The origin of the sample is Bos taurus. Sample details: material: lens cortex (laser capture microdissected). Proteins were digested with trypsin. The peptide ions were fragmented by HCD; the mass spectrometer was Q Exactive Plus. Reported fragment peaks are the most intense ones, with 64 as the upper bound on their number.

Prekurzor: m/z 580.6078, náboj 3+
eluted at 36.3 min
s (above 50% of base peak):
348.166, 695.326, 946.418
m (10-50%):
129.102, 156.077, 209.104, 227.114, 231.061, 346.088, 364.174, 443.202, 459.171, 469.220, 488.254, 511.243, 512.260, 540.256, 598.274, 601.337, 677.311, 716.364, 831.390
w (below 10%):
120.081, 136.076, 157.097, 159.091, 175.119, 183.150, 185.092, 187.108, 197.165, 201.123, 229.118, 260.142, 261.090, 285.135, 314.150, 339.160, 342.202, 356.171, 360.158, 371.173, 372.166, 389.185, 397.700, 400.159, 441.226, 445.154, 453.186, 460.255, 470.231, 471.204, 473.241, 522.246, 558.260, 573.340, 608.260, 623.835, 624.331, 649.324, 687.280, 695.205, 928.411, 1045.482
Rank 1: KMEVIDDDVPSFHAH
Certainty: secure
Modified residues: none
Error: +1.8 ppm
Matched intensity: 86%
Bonds covered: 13 of 14
Observed mass: 1738.802 Da
Residues whose order the peaks leave open: K1-M2
Fragment matches:
348.166,y6(2+)
695.326,y6
946.418,b8
540.256,internal PSFHA
156.077,y1
598.274,y5
601.337,b5
227.114,y2
364.174,y3
209.104,y2-18
469.220,internal PSFH
488.254,b4
231.061,internal DD
346.088,internal DDD
459.171,internal IDDD
716.364,b6
443.202,internal SFHA
511.243,y4
677.311,y6-18
831.390,b7
389.185,b3
1045.482,b9
229.118,internal EV
356.171,internal FHA
261.090,internal ME
185.092,internal PS
360.158,internal MEV
372.166,internal SFH
157.097,internal PS-28
339.160,y6-18(2+)
928.411,b8-18
573.340,a5
473.241,internal MEVI
260.142,b2
285.135,internal FH
460.255,a4
120.081,imm. F
445.154,internal DDDV
371.173,b3-18
342.202,internal EVI
397.700,y7(2+)
201.123,internal EV-28